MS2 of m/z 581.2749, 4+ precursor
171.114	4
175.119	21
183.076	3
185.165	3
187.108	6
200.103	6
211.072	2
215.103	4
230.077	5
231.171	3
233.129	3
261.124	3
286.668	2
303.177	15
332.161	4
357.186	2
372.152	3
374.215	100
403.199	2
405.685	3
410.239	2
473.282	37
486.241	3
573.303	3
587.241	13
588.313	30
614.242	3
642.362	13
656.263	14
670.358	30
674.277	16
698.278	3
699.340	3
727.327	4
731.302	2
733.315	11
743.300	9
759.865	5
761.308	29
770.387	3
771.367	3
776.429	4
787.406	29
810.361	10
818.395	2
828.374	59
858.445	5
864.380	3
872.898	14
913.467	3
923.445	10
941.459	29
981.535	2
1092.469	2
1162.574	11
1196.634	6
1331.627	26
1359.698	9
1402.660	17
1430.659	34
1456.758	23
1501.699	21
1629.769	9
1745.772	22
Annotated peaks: nothing assigned
Leading candidate: none found
Neutral mass: 2321.070 Da

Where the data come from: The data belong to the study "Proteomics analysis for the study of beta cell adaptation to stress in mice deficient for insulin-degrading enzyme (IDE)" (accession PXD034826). Species of origin: Mus musculus. The sample: strain: NOD; material: pancreatic islets. Digested with trypsin. Spectra from timsTOF. Processing: isotope clusters collapsed and converted to charge 1; other peaks left as measured.